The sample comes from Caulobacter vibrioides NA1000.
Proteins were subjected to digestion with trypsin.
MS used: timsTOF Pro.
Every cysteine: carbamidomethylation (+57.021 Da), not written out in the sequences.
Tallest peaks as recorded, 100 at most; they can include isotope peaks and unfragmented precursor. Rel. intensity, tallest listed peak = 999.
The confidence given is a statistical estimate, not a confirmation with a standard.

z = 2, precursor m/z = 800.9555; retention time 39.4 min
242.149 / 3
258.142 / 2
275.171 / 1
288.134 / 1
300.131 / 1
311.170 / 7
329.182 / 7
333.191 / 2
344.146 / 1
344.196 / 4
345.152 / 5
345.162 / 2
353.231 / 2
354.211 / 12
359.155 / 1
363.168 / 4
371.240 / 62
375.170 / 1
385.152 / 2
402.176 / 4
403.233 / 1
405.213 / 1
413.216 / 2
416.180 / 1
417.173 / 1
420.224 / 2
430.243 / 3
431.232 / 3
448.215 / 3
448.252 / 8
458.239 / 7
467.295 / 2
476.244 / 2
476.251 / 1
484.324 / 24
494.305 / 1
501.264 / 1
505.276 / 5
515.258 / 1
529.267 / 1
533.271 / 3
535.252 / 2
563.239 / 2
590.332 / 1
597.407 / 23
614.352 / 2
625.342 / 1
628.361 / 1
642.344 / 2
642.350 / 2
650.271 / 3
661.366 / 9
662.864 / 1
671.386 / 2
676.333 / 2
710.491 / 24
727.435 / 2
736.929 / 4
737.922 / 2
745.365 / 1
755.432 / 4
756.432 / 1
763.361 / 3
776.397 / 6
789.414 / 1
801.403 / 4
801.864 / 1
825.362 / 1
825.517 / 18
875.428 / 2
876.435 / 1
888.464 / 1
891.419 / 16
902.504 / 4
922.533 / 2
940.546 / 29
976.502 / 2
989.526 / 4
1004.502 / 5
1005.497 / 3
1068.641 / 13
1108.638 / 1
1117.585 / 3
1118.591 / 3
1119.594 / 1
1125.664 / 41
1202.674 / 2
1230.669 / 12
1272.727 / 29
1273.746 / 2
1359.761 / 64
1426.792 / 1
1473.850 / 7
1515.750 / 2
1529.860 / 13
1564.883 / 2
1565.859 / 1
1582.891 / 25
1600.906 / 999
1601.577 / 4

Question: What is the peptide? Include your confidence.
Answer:
1. AGISFGKDDIIIPVR - almost certain

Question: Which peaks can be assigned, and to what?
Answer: {"1600.906": "prec", "1359.761": "y12", "371.240": "y3", "1125.664": "y10", "1272.727": "y11", "940.546": "y8", "710.491": "y6", "484.324": "y4", "597.407": "y5", "825.517": "y7", "891.419": "b9", "1068.641": "y9", "1529.860": "y14", "1230.669": "b12", "354.211": "y3-NH3", "661.366": "b7", "448.252": "a5", "329.182": "b4", "458.239": "b5-H2O", "311.170": "b4-H2O", "776.397": "b8", "1004.502": "b10", "505.276": "a6", "736.929": "y13(2+)", "533.271": "b6", "1117.585": "b11", "1118.591": "b11 iso1", "448.215": "int(FGKD)", "1005.497": "b10 iso1", "242.149": "b3", "333.191": "int(FGK)", "976.502": "a10", "353.231": "y3-H2O", "922.533": "y8-H2O", "467.295": "y4-NH3", "1202.674": "a12", "420.224": "int(SFGK)", "258.142": "int(GIS)", "1108.638": "y10-NH3", "628.361": "y11-NH3(2+)", "1119.594": "b11 iso2", "416.180": "int(GKDD)", "344.146": "int(DDI)", "476.251": "b5", "515.258": "b6-H2O", "1426.792": "b14", "405.213": "int(GISF)", "359.155": "int(KDD)"}

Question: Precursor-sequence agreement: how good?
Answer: Theoretical m/z 800.9565; mass error -1.2 ppm.

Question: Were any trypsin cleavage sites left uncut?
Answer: Yes, 1; the enzyme did not cut after K7.